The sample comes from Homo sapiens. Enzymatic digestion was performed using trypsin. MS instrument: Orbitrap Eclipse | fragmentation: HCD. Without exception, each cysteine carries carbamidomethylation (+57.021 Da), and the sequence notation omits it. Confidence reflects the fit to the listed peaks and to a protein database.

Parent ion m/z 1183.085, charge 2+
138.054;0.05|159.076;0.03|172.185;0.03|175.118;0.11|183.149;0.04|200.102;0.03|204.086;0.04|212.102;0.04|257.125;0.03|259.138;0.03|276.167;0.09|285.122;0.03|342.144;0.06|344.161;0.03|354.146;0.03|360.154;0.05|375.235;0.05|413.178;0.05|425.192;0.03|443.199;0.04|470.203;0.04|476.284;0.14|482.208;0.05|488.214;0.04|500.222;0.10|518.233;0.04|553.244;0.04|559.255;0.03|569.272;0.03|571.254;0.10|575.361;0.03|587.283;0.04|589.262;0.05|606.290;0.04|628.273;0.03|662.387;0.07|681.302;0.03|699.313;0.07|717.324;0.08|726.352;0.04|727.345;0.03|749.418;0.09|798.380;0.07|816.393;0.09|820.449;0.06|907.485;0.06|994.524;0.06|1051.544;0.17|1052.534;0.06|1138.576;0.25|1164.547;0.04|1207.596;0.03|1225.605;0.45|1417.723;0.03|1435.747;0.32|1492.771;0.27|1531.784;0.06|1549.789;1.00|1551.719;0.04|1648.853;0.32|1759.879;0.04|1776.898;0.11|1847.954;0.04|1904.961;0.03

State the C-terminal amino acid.
Arginine (R)

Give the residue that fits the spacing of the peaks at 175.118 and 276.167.
gap=101.049; residue=threonine (T); residue mass=101.048

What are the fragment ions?
175.118	y1
276.167	y2
375.235	y3
476.284	y4
575.361	y5
662.387	y6
749.418	y7
820.449	y8
907.485	y9
994.524	y10
1051.544	y11
1138.576	y12
1225.605	y13
1435.747	y15
1492.771	y16
1549.789	y17
1648.853	y18
1776.898	y19
1847.954	y20
1904.961	y21
159.076	b2
589.262	b8
717.324	b9
816.393	b10
259.138	y2-NH3
1207.596	y13-H2O
1417.723	y15-H2O
1531.784	y17-H2O
1759.879	y19-NH3
212.102	b3-H2O
571.254	b8-H2O
699.313	b9-H2O
798.380	b10-H2O
200.102	AQ internal
257.125	GAQ internal

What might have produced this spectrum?
ASASGSGAQVGGPISSGSSASSVTVTR
Assignment confidence: secure

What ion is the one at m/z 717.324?
The ion b9 gives the peak at m/z 717.324; it corresponds to the first 9 residues (ASASGSGAQ), charge 1+.

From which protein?
Prelamin-A/C (LMNA, P02545), residues 598 to 624.

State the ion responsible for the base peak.
The peak at m/z 1549.789 comes from y17, that is, the last 17 residues (GGPISSGSSASSVTVTR), charge 1+.

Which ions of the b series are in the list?
b2, b8, b9 and b10.